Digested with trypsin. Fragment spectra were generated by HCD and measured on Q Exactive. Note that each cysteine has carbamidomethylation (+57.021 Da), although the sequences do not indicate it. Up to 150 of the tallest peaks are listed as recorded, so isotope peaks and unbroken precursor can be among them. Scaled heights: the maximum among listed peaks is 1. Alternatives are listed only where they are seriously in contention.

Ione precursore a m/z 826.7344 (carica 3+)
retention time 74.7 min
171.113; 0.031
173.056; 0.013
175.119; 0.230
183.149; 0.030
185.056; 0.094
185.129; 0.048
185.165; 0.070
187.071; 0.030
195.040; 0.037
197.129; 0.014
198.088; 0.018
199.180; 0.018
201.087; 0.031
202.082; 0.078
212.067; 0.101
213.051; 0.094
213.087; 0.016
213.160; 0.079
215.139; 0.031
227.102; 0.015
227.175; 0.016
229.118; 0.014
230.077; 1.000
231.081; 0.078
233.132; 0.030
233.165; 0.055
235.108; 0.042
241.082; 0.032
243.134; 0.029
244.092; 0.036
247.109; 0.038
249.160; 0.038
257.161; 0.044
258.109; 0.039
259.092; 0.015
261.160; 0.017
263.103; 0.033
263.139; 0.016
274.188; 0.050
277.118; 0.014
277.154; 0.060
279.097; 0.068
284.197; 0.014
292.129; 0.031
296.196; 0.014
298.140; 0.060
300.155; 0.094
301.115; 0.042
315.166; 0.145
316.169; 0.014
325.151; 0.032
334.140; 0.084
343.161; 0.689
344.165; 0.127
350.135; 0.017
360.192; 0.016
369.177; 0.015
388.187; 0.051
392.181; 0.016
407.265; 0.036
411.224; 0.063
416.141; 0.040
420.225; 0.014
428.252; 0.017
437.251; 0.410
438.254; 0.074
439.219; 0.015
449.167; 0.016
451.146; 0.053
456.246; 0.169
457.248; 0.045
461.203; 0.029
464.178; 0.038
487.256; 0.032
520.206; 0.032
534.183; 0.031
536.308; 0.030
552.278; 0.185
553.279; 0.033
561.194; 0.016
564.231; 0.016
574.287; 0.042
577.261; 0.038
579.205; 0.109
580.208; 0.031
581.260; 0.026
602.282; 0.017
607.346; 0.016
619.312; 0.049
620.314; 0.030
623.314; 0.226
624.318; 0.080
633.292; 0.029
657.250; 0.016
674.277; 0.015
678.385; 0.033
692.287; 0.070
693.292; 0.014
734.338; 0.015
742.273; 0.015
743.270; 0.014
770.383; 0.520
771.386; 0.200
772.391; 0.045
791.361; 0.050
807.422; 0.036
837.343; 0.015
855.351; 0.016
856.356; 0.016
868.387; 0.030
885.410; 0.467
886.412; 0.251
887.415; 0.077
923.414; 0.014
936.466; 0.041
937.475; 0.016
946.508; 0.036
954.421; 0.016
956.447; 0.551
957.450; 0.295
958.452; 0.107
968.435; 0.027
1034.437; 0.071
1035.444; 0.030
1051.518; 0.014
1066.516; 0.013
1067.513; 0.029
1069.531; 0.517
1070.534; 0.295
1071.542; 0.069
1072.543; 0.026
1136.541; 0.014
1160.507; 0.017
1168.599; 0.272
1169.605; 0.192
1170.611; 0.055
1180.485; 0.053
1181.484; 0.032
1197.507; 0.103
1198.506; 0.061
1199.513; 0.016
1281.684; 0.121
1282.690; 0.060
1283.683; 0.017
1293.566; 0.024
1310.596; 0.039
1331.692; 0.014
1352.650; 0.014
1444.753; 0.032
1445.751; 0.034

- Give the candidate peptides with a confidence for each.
  DNLLYDGDQYLVLADFADYVR
Certainty: secure, 99%

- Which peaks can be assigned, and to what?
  {"173.056": "int DG", "175.119": "y1+", "185.129": "int LA", "185.165": "int LV-CO", "187.071": "int AD", "199.180": "int LL-CO", "202.082": "a2+", "212.067": "b2-H2O+", "213.051": "b2-NH3+", "213.160": "int LV", "227.175": "int LL", "230.077": "b2+", "231.081": "b2+ isotope", "235.108": "int DF-CO", "244.092": "int DQ", "249.160": "int LY-CO", "257.161": "y2-NH3+", "263.103": "int DF", "263.139": "int YV", "274.188": "y2+", "277.154": "int LY", "279.097": "int YD", "284.197": "int VLA", "292.129": "int QY", "300.155": "int LAD", "301.115": "int GDQ", "315.166": "a3+", "316.169": "a3+ isotope", "325.151": "b3-H2O+", "334.140": "int ADF", "343.161": "b3+", "344.165": "b3+ isotope", "350.135": "int ADY", "392.181": "int LYD", "416.141": "int DGDQ", "420.225": "y3-NH3+", "428.252": "a4+", "437.251": "y3+", "438.254": "y3+ isotope", "439.219": "b4-NH3+", "449.167": "int DFAD", "451.146": "int YDGD", "456.246": "b4+", "457.248": "b4+ isotope", "464.178": "int GDQY", "552.278": "y4+", "553.279": "y4+ isotope", "602.282": "b5-NH3+", "619.312": "b5+", "620.314": "b5+ isotope", "623.314": "y5+", "624.318": "y5+ isotope", "734.338": "b6+", "770.383": "y6+", "771.386": "y6+ isotope", "772.391": "y6+ 2nd isotope", "791.361": "b7+", "868.387": "y7-NH3+", "885.410": "y7+", "886.412": "y7+ isotope", "887.415": "y7+ 2nd isotope", "956.447": "y8+", "957.450": "y8+ isotope", "958.452": "y8+ 2nd isotope", "1034.437": "b9+", "1035.444": "b9+ isotope", "1051.518": "y9-H2O+", "1069.531": "y9+", "1070.534": "y9+ isotope", "1071.542": "y9+ 2nd isotope", "1072.543": "y9+ 3rd isotope", "1168.599": "y10+", "1169.605": "y10+ isotope", "1170.611": "y10+ 2nd isotope", "1180.485": "b10-NH3+", "1181.484": "b10-NH3+ isotope", "1197.507": "b10+", "1198.506": "b10+ isotope", "1199.513": "b10+ 2nd isotope", "1281.684": "y11+", "1282.690": "y11+ isotope", "1283.683": "y11+ 2nd isotope", "1293.566": "b11-NH3+", "1310.596": "b11+", "1444.753": "y12+", "1445.751": "y12+ isotope"}